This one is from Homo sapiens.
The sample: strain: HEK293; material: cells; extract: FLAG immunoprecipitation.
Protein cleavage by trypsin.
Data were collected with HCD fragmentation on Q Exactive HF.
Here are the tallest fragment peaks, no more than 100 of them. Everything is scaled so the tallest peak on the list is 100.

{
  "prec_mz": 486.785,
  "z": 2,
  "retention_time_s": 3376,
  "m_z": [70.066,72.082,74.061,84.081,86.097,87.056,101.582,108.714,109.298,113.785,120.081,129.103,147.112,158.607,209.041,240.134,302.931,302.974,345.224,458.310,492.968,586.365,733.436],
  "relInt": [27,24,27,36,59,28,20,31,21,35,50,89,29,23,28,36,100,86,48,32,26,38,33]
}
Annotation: y3 (345.224) | y4 (458.310) | y5 (586.365) | y6 (733.436) | b2 (240.134) | Imm-K-NH3 (84.081) | Imm-L/I (86.097) | Imm-F (120.081)
Putative IDs:
#1 [Gln->pyro-Glu]-QKFQILGR (prob. 0.99)
Mods: cyclisation to pyroglutamate on the N-terminus
Formula: C45H73N13O11
Calculated mass: 971.5553 Da
Intensity explained: 36%
Organism: Homo sapiens
Precursor neutral mass: 971.555 Da
Order not shown by the fragments: Q1-K2, L6-R8